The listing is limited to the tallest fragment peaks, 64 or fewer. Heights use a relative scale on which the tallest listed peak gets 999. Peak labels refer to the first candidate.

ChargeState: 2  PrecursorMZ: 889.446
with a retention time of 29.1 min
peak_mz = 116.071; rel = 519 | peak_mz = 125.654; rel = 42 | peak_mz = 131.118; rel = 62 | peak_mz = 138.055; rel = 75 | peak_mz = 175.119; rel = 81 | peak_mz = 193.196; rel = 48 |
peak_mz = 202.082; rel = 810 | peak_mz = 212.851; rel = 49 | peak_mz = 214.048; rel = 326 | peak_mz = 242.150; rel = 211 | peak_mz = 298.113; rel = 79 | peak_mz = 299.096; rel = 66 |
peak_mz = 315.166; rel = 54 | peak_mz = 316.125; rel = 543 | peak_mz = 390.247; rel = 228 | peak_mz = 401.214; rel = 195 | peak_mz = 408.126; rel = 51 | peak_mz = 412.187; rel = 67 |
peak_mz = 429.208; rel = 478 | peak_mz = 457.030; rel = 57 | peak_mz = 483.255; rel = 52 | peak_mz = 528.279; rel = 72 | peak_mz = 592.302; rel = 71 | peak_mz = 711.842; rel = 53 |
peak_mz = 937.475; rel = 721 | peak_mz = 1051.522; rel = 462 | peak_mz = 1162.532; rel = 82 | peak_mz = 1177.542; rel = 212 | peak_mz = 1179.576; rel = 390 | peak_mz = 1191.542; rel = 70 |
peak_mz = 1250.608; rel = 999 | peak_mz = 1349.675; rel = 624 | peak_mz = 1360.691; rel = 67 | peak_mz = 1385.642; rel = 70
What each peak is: y1 = 175.12, y3 = 390.25, y5 = 592.30, y8 = 937.48, y9 = 1051.52, y10 = 1179.58, y11 = 1250.61, y12 = 1349.68, b2 = 202.08, b3 = 316.13, b4 = 429.21, b5 = 528.28, y10-NH3 = 1162.53, b3-H2O = 298.11, b3-NH3 = 299.10, b4-NH3 = 412.19, a4 = 401.21, internal SNI = 315.17
Leading candidate: NSNIVAQNPFTSDSKR
Match probability: 99%
Modifications: none | Elemental formula: C74H120N24O27 | Theoretical neutral mass: 1776.8755 Da | Cleavages seen: 10 of 15 | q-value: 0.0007 | From protein: P-type Ca(2+) transporter (CD630_16370, Q186J2) | Species: Clostridioides difficile | Measured neutral mass: 1776.877 Da

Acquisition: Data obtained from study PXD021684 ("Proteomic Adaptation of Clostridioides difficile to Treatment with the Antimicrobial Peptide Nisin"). Origin (species): Clostridioides difficile 630. The study follows the proteome of Clostridioides difficile 630Δerm adapting to a sublethal dose of the antimicrobial peptide nisin. Cultures in three biological replicates were sampled before treatment and 90 and 180 min after nisin addition. Cytosolic and membrane-enriched fractions were analysed separately by gel-based LC-MS/MS. Conditions of this sample: strain: 630Δerm; genotype: wild type; material: cells; medium: brain heart infusion; treatment: none (control, before nisin); time: 0 min; extract: membrane fraction; method: Q Exactive, top10 DDA. For digestion, trypsin was used. Fragmentation used: HCD.